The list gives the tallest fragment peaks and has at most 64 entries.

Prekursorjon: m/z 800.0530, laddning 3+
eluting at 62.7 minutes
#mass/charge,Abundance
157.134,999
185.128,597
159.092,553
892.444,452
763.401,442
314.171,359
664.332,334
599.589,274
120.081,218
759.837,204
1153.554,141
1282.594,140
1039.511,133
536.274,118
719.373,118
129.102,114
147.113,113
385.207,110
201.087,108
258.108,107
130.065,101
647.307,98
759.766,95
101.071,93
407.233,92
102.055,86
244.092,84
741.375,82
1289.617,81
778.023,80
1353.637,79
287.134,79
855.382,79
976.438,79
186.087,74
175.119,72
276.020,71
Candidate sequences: {"AIEASSTVGQTAENFEVQEM(+15.99)LK": "99%"}
Elemental formula: C101H164N26O39S
Monoisotopic mass: 2397.1370 Da
Precursor mass error: +0.1 ppm
Bonds covered: 13 of 21
From protein: Cytospin-B (Specc1, Q5SXY1)
Protein's organism: Mus musculus
Neutral mass: 2397.137 Da
Stretches of unproven order: A1-I2, S5-T11, M20-L21
Fragment assignments: 101.071 is imm(Q) | 102.055 is imm(E) | 120.081 is imm(F) | 129.102 is y1-H2O+ | 147.113 is y1+ | 157.134 is a2+ | 185.128 is b2+ | 186.087 is internal GQ | 201.087 is internal EA | 244.092 is internal EN | 258.108 is internal QE | 287.134 is internal GQT | 314.171 is b3+ | 385.207 is b4+ | 407.233 is y3+ | 536.274 is y4+ | 647.307 is y5-NH3+ | 664.332 is y5+ | 741.375 is b8-H2O+ | 763.401 is y6+ | 892.444 is y7+ | 1039.511 is y8+ | 1153.554 is y9+ | 1282.594 is y10+ | 1353.637 is y11+

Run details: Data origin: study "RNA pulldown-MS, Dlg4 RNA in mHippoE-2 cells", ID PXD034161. Sample species: Mus musculus. Sample conditions: strain: mHippoE-2; material: hippocampal cell line lysate; extract: RNA pulldown, streptavidin-agarose, biotin elution. Protease: trypsin. Source instrument: Q Exactive HF.